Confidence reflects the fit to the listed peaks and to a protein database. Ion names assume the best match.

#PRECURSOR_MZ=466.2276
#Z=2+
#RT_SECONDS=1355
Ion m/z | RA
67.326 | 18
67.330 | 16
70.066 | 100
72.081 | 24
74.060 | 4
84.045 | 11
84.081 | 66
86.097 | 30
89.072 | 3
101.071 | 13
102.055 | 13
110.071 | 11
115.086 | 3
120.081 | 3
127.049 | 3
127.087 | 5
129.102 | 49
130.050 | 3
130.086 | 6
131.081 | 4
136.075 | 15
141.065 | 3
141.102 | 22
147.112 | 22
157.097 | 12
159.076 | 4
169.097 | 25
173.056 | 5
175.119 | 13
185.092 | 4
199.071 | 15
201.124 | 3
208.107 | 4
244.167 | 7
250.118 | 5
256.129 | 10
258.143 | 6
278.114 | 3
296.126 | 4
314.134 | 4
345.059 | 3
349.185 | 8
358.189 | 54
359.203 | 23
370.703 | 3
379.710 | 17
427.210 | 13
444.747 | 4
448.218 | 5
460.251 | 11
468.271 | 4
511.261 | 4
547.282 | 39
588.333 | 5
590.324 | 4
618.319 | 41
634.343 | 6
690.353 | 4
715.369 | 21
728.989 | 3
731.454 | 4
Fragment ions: 70.066: Imm-P; 74.060: Imm-T; 102.055: a1; 130.050: b1; 131.081: AS-CO internal; 141.065: AS-H2O internal; 141.102: PA-CO internal; 157.097: SP-CO internal; 159.076: AS internal; 169.097: PA internal; 175.119: y1; 185.092: SP internal; 199.071: b2-H2O; 256.129: SPA internal; 296.126: b3-H2O; 314.134: b3; 349.185: y7-H2O^2; 358.189: y7^2; 359.203: y3; 460.251: y4; 547.282: y5; 618.319: y6; 715.369: y7
Peptide call: [Acetyl]-SSPASTPSR
Probability: 0.99
Other contenders: none
PTMs: acetylation on the N-terminus | Chemical formula: C37H62N12O16 | Theoretical neutral mass: 930.4407 Da | Share of listed intensity explained: 51% | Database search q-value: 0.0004 | From protein: DNA replication licensing factor MCM4 (MCM4, P33991) | Species: Homo sapiens | Neutral mass: 930.441 Da

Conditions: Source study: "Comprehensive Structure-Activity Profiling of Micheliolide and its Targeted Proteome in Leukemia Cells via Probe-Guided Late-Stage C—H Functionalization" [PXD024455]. Sample from Homo sapiens. Recorded for this sample: strain: M9-ENL1; material: cell lysate; extract: neutravidin pull-down with biotinylated micheliolide probe. Peptides were generated by digestion with trypsin. MS instrument: Q Exactive Plus | fragmentation: HCD.